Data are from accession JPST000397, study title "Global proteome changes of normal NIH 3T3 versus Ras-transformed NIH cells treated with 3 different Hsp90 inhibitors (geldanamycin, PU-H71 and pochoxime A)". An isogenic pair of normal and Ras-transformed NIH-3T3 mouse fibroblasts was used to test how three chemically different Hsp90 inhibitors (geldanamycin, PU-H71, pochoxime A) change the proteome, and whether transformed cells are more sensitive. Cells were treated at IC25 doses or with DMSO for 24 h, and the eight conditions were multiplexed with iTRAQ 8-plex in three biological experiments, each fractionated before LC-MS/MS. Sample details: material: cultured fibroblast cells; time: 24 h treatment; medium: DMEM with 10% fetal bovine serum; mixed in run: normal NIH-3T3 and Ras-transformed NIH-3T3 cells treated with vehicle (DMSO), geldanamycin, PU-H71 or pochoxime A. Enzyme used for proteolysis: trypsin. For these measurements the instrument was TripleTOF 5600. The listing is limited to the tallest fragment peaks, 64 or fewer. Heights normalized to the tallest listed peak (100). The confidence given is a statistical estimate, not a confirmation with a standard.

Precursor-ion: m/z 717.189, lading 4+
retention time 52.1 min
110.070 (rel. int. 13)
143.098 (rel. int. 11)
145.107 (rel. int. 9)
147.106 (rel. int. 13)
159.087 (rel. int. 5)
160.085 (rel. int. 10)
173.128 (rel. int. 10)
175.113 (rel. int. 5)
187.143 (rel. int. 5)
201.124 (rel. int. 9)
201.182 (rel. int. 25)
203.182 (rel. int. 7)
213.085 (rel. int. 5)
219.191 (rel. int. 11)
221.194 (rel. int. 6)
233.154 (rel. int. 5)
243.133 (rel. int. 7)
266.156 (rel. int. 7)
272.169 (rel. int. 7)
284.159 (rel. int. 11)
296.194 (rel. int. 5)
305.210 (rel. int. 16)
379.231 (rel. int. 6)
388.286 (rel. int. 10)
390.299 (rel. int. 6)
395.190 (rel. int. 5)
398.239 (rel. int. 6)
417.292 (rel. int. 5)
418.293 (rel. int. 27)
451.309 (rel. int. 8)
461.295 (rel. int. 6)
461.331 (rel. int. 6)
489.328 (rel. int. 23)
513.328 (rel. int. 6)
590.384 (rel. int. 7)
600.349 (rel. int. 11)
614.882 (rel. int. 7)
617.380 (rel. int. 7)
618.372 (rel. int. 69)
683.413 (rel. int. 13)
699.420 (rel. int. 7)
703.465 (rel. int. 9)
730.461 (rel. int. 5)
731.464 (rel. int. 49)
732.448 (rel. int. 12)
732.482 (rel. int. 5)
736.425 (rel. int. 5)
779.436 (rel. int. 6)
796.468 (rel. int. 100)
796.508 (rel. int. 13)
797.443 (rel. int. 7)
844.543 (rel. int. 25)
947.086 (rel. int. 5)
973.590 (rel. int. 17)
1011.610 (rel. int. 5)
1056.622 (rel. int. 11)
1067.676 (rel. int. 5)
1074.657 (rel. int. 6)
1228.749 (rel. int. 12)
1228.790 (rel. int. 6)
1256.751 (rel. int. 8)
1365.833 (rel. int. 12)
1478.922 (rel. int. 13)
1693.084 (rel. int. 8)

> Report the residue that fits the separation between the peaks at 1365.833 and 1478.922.
The interval measures 113.089 and matches leucine or isoleucine (L/I), residue mass 113.084.

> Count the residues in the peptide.
It contains 20 residues.

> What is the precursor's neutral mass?
2864.727 Da, calculated as (m/z − 1.00728) × 4.

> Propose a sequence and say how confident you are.
[+304.2054]-IAELLETVTLIHK[+304.2054]PVSLQPR
Conf.: almost certain

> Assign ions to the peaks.
110.070 imm H
173.128 internal TV-CO
201.124 internal TV
243.133 internal EL
272.169 y2
284.159 internal PVS
305.210 whole tag
390.299 a1
418.293 b1
461.331 a2
489.328 b2
590.384 a3
600.349 y5
614.882 y8²⁺
618.372 b3
683.413 y9²⁺
699.420 y6
703.465 a4
731.464 b4
779.436 y7-NH3
796.468 y7
796.508 y11²⁺
844.543 b5
947.086 y14²⁺
973.590 b6
1011.610 y15²⁺
1056.622 b7-H2O
1228.749 y8
1256.751 b9-H2O
1365.833 y9
1478.922 y10

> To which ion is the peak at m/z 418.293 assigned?
The peak at m/z 418.293 is the ion b1, which here means the first residue (I), charge 1+.

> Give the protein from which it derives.
Ubiquitin carboxyl-terminal hydrolase 10 (Usp10, P52479), residues 390 to 409.

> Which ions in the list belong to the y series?
y2, y5, y6, y7, y8, y9, y10, y11, y14 and y15.

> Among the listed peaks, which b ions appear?
b1, b2, b3, b4, b5 and b6.